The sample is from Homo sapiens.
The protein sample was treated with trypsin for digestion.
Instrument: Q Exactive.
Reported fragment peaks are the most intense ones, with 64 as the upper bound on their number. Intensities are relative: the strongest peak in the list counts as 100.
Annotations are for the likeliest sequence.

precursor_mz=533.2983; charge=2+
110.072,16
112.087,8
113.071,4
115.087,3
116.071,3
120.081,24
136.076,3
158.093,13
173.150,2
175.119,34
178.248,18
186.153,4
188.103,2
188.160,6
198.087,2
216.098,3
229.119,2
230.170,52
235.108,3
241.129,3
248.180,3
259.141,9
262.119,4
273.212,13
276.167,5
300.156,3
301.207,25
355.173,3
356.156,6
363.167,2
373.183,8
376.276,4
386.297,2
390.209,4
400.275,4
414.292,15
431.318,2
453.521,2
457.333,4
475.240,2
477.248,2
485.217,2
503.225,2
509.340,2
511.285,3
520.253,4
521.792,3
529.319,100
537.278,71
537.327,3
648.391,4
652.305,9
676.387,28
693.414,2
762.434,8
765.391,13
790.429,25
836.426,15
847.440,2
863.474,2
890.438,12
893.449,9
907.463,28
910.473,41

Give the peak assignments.
175.119 [y_1 +R], 276.167 [y_2 +T], 390.209 [y_3 +N], 537.278 [y_4 +F], 652.305 [y_5 +D], 765.391 [y_6 +L], 301.207 [b_1 +[TMT6plex]-A], 414.292 [b_2 +L], 529.319 [b_3 +D], 676.387 [b_4 +F], 790.429 [b_5 +N], 158.093 [y_1-NH3], 259.141 [y_2-NH3], 373.183 [y_3-NH3], 520.253 [y_4-NH3], 273.212 [a_1], 386.297 [a_2], 648.391 [a_4], 762.434 [a_5], 188.103 [int NT-CO], 198.087 [int NT-H2O], 216.098 [int NT], 229.119 [int LD], 262.119 [int FN], 363.167 [int FNT], 112.087 [imm. R-NH3], 120.081 [imm. F], 230.170 [whole tag]

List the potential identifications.
[TMT6plex]-ALDFNTR
Confidence in the match: confident